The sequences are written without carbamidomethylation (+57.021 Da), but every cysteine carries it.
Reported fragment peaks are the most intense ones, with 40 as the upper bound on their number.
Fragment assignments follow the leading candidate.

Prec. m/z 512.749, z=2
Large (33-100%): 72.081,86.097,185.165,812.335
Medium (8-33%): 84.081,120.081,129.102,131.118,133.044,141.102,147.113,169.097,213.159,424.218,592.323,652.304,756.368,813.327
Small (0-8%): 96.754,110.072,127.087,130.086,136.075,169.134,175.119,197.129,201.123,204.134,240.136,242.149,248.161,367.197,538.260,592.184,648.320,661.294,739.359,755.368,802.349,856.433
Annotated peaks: {"147.113": "y1 +K", "204.134": "y2 +G", "367.197": "y3 +Y", "424.218": "y4 +G", "538.260": "y5 +N", "652.304": "y6 +N", "812.335": "y7 +C", "213.159": "b2 +VL", "129.102": "y1-H2O", "130.086": "y1-NH3", "185.165": "a2", "72.081": "Imm-V", "84.081": "Imm-K-NH3", "86.097": "Imm-L/I", "133.044": "Imm-C(cam)", "136.075": "Imm-Y"}
Proposed peptide: VLCNNGYGK (prob. 0.99)
Elemental formula: C43H69N13O14S
Calculated mass: 1023.4808 Da
Explained intensity: 76%
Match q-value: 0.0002
Order not shown by the fragments: V1-L2

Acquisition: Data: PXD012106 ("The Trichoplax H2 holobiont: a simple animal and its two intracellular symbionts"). Source organism: Trichoplax sp. H2. Sample details: material: whole animals. Protein digestion was performed with trypsin. Fragment spectra were generated by HCD and measured on Q Exactive.